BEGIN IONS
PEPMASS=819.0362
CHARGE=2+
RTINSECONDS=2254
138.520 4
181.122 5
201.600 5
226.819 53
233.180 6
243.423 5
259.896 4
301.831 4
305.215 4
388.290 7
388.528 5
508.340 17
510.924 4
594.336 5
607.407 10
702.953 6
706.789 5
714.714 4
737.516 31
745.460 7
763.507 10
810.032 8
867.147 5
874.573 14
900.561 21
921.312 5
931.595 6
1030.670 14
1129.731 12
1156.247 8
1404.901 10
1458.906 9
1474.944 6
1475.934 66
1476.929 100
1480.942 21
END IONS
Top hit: (+304.21)-K(+304.21)HGVVGK(+304.21)
Reliability: 99%
Alternatives: none
Elemental formula: C56[13C]21H132N14[15N]6O17; Calculated monoisotopic mass: 1636.0606 Da; Share of listed intensity explained: 27%; Bond coverage: 5 of 6; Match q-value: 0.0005; Precursor neutral mass: 1636.058 Da
Fragment ions:
ion	m/z
b1	737.516
y6	900.561
y2	508.340
b2	874.573
b4	1030.670
b5	1129.731
y3	607.407
prec-H2O++	810.032
b3	931.595
whole tag	305.215

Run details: Peptides were produced with trypsin as the protease. Spectrometer: Orbitrap Fusion Lumos.